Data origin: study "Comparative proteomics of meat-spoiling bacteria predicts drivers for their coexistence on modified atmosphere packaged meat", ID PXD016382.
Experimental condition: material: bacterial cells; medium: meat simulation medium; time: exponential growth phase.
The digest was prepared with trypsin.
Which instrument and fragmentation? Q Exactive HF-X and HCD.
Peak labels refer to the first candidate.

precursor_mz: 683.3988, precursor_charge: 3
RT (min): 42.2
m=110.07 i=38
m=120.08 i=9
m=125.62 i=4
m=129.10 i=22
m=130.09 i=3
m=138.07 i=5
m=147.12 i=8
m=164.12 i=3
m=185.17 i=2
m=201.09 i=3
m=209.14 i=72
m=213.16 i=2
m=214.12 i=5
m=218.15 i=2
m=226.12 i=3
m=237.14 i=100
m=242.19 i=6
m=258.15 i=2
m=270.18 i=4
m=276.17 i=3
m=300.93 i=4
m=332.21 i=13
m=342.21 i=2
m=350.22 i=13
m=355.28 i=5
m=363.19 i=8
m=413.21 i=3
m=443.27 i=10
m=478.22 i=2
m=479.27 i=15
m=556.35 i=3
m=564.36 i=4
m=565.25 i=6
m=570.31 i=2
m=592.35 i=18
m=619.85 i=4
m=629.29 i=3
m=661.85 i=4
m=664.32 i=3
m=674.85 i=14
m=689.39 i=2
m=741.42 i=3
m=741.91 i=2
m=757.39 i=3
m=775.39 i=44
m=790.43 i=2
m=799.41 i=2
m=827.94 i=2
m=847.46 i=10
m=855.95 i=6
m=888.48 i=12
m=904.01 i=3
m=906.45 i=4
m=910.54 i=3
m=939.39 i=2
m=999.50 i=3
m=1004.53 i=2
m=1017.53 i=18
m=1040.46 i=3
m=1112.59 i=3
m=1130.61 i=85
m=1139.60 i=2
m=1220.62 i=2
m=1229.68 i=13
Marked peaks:
mz,ion
110.07,imm. H
129.10,y1-H2O
130.09,y1-NH3
147.12,y1
242.19,b2
355.28,b3
443.27,y4-H2O
847.46,y16^2
904.01,y17^2
Top hit: LKIPTIVHEQNSVAGVTNK
Certainty: 0.60
Alternatives: none of these (confidence 0.40)
Measured neutral mass: 2047.175 Da
Probably mixed in: HVIEIPLSDSEK, 2+, precursor 683.88. Ions: b2 237.14, b3 350.22, y3 363.19, y4 478.22, b4 479.27, y5 565.25, b5 592.35, y7 775.39, y8 888.48, y9 1017.53, y10 1130.61, y11 1229.68